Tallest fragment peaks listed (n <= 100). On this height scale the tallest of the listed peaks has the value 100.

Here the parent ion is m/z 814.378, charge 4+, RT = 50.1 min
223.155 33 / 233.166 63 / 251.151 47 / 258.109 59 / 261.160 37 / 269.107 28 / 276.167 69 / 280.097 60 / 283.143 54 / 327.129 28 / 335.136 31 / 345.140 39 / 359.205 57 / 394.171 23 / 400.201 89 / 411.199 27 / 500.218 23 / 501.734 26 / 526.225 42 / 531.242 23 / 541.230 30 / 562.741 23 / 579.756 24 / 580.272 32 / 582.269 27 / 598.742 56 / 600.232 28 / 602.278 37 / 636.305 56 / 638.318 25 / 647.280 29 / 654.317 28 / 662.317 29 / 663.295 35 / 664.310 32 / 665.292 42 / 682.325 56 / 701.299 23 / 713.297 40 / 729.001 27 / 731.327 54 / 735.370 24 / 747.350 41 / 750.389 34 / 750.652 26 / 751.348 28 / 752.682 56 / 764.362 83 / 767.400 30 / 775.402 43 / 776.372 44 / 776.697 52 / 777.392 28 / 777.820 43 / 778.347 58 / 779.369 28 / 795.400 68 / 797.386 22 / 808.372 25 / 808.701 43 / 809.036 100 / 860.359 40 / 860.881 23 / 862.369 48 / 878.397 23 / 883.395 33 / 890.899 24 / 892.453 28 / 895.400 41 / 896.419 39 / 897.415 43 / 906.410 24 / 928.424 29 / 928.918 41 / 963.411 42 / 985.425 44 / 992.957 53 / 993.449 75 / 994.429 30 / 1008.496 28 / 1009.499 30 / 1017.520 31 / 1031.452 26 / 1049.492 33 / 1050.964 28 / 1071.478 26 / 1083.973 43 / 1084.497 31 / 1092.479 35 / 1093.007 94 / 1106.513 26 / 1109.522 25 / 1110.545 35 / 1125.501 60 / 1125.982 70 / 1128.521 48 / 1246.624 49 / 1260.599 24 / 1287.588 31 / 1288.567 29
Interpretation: FLSNGYIPIPGQQDKDNFQETMEAMHIM, probability 90%
Modifications: none | Formula: C143H216N36O45S3 | Theoretical neutral mass: 3253.4882 Da | Explained intensity: 25% | Backbone bonds with an ion: 11 of 27 | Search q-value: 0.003 | Protein match: Myosin-10 (MYH10, P35580) | Neutral mass: 3253.483 Da | Specificity: one end was not made by the enzyme
Peaks accounted for:
- a2, 233.166
- b2, 261.160
- int. PGQ, 283.143
- int. NGY, 335.136
- y3, 400.201
- int. PGQQ, 411.199
- int. PGQQD, 526.225
- y4, 531.242
- y5, 602.278
- int. PGQQDK, 654.317
- b6-H2O, 664.310
- b6-NH3, 665.292
- b6, 682.325
- y6-H2O, 713.297
- y6, 731.327
- y19+++, 750.652
- b7-H2O, 777.392
- b7, 795.400
- y7, 862.369
- b8, 892.453
- y8, 963.411
- b18-NH3++, 1009.499
- y19++, 1125.501

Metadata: Taxon: Homo sapiens. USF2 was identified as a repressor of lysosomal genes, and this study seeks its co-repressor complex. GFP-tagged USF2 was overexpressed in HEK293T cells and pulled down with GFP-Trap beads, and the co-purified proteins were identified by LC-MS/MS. The sample: strain: HEK293T; material: cells; genotype: overexpression of GFP-USF2; treatment: GFP-Trap pull-down (bait GFP-USF2); extract: GFP-Trap eluate. Protease used: trypsin. Spectra were recorded on Orbitrap Exploris 240 using HCD fragmentation.